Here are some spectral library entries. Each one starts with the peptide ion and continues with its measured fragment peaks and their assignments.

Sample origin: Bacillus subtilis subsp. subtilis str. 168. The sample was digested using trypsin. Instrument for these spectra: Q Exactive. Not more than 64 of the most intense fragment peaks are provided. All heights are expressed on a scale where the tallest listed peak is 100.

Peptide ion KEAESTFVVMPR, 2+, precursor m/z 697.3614
101.108	3	a1
102.055	4	imm E
103.553	2	?
109.110	3	?
110.071	7	?
120.081	3	imm F
129.102	100	?
130.097	3	?
136.075	15	?
147.113	4	?
155.118	2	?
162.543	4	?
173.091	4	?
175.119	8	y1
195.114	5	?
211.128	19	?
211.264	3	?
213.122	7	?
222.124	7	?
230.150	4	a2
240.135	30	b2-H2O
241.118	6	b2-NH3
255.145	9	y2-NH3
258.144	8	b2
272.172	11	y2
311.172	5	b3-H2O
312.153	4	b3-NH3
329.179	7	b3
403.210	10	y3
458.226	3	b4
502.276	9	y4
601.347	10	y5
748.413	14	y6
848.515	3	?
849.463	15	y7
936.489	38	y8
1065.542	18	y9
1066.524	5	?
1136.575	69	y10
1265.624	41	y11
1393.701	16	p
Estimated confidence: confident, 99%

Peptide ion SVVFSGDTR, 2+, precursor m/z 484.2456
101.071	18	?
110.071	6	?
120.081	25	imm F
127.086	12	?
129.103	20	?
130.086	6	?
136.062	5	?
138.091	3	?
148.042	3	?
150.988	12	?
152.984	4	?
155.082	10	?
159.113	100	a2
175.118	13	y1
187.108	57	b2
197.128	6	?
207.497	4	?
210.599	18	?
219.150	21	?
224.041	35	?
225.296	3	?
226.119	5	?
240.035	7	?
264.004	19	?
276.167	61	y2
282.014	6	?
283.140	6	?
286.174	8	b3
360.958	26	?
392.822	3	?
431.992	3	?
535.248	27	y5
544.976	3	?
554.278	3	?
682.316	43	y6
781.385	32	y7
Estimated confidence: confident, 99%

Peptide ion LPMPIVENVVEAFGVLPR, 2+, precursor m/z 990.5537
101.071	10	?
104.053	24	imm M
120.081	49	imm F
136.076	9	?
159.077	9	?
183.113	12	?
183.150	59	a2
186.168	10	?
187.145	19	?
197.093	11	?
199.072	10	?
200.140	35	?
211.144	100	b2
211.626	40	?
214.118	10	?
215.140	16	?
217.082	37	?
228.135	33	?
249.123	9	?
258.108	11	?
272.172	19	y2
302.097	11	?
310.212	17	int PIV
311.171	12	?
312.154	41	?
324.175	11	b3-H2O
325.149	32	?
330.167	30	?
342.185	26	b3
345.225	14	?
385.254	17	y3
387.191	9	?
410.239	18	?
421.174	12	?
438.234	13	?
439.247	20	?
506.262	14	?
531.292	26	?
644.365	12	?
652.379	13	?
674.339	19	?
688.417	9	y6
738.378	11	?
843.466	23	?
888.488	12	y8
943.541	9	?
987.560	31	y9
1013.564	23	?
1084.613	38	?
1086.626	26	y10
1197.685	12	?
1198.703	13	?
1200.665	29	y11
1290.671	15	?
1329.702	30	y12
1330.686	16	?
1379.671	8	?
1404.710	12	?
1428.771	31	y13
1475.734	14	?
1622.805	13	?
1638.926	89	y15
1709.824	14	?
1980.079	87	?
Estimated confidence: confident, 99%

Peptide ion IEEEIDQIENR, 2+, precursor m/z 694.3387
101.072	11	imm Q
102.056	16	imm E
120.081	31	?
129.103	22	?
130.087	20	?
136.076	10	?
138.091	100	?
147.113	34	?
165.070	10	?
169.133	6	?
170.092	19	?
175.119	27	y1
192.070	6	?
196.898	6	?
197.129	10	?
211.246	41	?
215.139	80	a2
218.095	15	?
241.081	20	?
243.113	12	?
243.138	56	b2
244.094	8	?
248.138	11	?
259.093	20	?
260.095	23	?
289.161	14	y2
311.169	12	?
316.859	7	?
359.213	17	?
372.176	21	b3
388.138	8	?
418.204	25	y3
441.214	42	?
458.238	14	?
531.290	15	y4
642.313	7	y5-NH3
659.347	35	y5
702.376	32	?
774.369	58	y6
801.445	18	?
887.454	21	y7
888.483	11	?
912.474	14	?
929.508	7	?
1001.466	7	?
1016.497	25	y8
1111.602	8	?
1145.535	38	y9
1146.553	12	?
Estimated confidence: confident, 99%